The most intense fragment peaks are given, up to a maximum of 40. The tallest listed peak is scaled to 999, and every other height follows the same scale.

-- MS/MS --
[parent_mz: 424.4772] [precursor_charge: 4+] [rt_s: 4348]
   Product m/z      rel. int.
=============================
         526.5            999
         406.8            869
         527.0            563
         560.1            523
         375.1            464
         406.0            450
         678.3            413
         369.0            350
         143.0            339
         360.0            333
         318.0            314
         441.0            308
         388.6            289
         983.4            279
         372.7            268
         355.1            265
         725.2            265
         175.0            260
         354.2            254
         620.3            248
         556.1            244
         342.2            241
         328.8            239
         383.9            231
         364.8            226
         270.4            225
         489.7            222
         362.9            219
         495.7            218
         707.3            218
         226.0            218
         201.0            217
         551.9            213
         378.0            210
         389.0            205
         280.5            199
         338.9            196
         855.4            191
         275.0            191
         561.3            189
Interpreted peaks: y1 +R = 175.0, y3 +EA = 375.1, y5 +GK = 560.1, y5²⁺ = 280.5, y6 +F = 707.3, y6²⁺ = 354.2, y8 +EF = 983.4, b11³⁺ = 441.0, y9²⁺ or a5 = 556.1, b12²⁺ or y12-H2O²⁺ = 725.2, y5 M+1 = 561.3
ID: VQEQVKEFFGKEAR
Assignment confidence: 0.99
Modifications: none
Precursor error: +0.5 ppm
Share of listed intensity explained: 26%
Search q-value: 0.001
Protein's organism: Cupriavidus necator
Residues whose order the peaks leave open: V1-K6, E7-F8, G10-K11, E12-A13

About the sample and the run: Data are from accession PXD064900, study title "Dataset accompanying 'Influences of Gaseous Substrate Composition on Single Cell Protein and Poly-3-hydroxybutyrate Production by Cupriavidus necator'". Sample origin: Cupriavidus necator H16. Sample conditions: strain: H16 (ATCC 17699); material: cell pellet; medium: defined minimal medium DSM 55 modified. Protein cleavage by trypsin. The mass spectrometer used for acquisition was Orbitrap Fusion Lumos. Fragment masses are of low resolution, good to about 0.5 m/z.